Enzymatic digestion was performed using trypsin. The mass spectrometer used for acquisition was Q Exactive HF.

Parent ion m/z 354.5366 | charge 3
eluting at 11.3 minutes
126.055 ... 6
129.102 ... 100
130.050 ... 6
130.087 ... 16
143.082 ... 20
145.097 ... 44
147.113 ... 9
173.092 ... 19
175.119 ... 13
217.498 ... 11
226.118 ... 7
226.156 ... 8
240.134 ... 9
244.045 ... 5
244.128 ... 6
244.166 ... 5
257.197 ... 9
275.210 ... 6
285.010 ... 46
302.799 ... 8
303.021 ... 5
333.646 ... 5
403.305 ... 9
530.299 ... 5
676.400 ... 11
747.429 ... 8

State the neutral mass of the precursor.
The m/z less the proton mass (1.00728), all multiplied by 3, is 1060.588 Da.

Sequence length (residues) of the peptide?
Peptide length = 11 residues.

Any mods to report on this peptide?
None.

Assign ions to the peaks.
ion	m/z
y1-H2O	129.102
y1-NH3	130.087
a2	145.097
y1	147.113
b2	173.092
b3-H2O	226.118
b3	244.128
y2-H2O	257.197
y2	275.210
y3	403.305
y6	676.400
y7	747.429

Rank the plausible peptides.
{"TAAAATGDKKK": "99%"}